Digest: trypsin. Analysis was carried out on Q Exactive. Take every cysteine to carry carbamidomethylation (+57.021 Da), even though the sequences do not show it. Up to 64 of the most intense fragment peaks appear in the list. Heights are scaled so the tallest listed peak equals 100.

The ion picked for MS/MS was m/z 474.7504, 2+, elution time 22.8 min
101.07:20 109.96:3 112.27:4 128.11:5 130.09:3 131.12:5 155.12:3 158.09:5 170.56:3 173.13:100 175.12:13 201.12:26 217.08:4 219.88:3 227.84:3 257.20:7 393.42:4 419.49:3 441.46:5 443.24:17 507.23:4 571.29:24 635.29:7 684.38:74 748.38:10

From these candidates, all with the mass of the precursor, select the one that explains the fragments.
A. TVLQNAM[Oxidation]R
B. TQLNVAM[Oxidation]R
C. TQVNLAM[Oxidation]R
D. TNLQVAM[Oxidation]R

TVLQNAM[Oxidation]R, option A. Ion matches (b and y): 5 for A, 1 for B, 1 for C and 1 for D.

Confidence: 0.98
Annotated peaks:
m/z 101.07: immonium Q
m/z 158.09: y1-17
m/z 173.13: a2
m/z 175.12: y1
m/z 201.12: b2
m/z 443.24: y4-64
m/z 507.23: y4
m/z 571.29: y5-64
m/z 635.29: y5
m/z 684.38: y6-64
m/z 748.38: y6